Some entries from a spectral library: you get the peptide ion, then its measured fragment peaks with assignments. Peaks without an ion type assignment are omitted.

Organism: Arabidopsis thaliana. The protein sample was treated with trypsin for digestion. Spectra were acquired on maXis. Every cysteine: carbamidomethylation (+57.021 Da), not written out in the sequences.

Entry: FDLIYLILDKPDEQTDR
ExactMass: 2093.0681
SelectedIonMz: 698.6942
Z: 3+
moz: [803.407,860.374,376.186,494.732,859.948,1216.587,721.872,1106.599,1103.498,665.332,489.272,359.156,430.690]
i: [100,70,51,37,27,24,22,15,15,14,12,10,10]
label: ["y13^2","y7","b3","y8^2","y14^2","y10","y12^2","b9","y9","y11^2","b4","EQT internal","y7^2"]
Estimated confidence: 0.99

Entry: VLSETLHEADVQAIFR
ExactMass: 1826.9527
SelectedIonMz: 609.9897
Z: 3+
moz: [808.405,864.945,634.364,593.300,506.309,1185.592,919.499,700.364,649.838,1095.526,318.131,848.452,300.118,733.435,1030.519,435.268,799.395,322.187,764.892,431.215,1194.599,213.161,617.338,305.162]
i: [100,55,33,30,19,16,15,15,14,13,12,10,10,10,9,9,8,8,7,7,7,6,6,6]
label: ["y14^2","y15^2","y5","y10^2","y4","y10","y8","y12^2","y11^2","b10","SET internal","y7","SET-H2O internal","y6","y9-H2O","y3","y14-H2O^2","y2","y13^2","LSET internal","b11","b2","y5-NH3","y2-NH3"]
Estimated confidence: 0.99

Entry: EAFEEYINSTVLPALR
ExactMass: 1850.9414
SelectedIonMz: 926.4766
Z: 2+
moz: [456.292,970.566,1083.652,569.374,769.303,1246.715,769.495,606.241,882.387,477.195,668.443,856.523,406.161,1375.759,751.291,1504.783,459.186,588.228,854.388,864.380,277.119,1166.506,953.541,744.395,402.200,330.145,996.428]
i: [100,71,47,46,40,35,29,26,21,21,21,19,18,16,13,12,10,10,9,8,8,8,7,6,6,5,5]
label: ["y4","y9","y10","y5","b6","y11","y7","b5","b7","b4","y6","y8","FEE internal","y12","b6-H2O","y13","b4-H2O","b5-H2O","a7","b7-H2O","FE internal","b10-H2O","y9-NH3","y13-NH3^2","NSTV internal","b3-H2O","b8"]
Estimated confidence: 0.99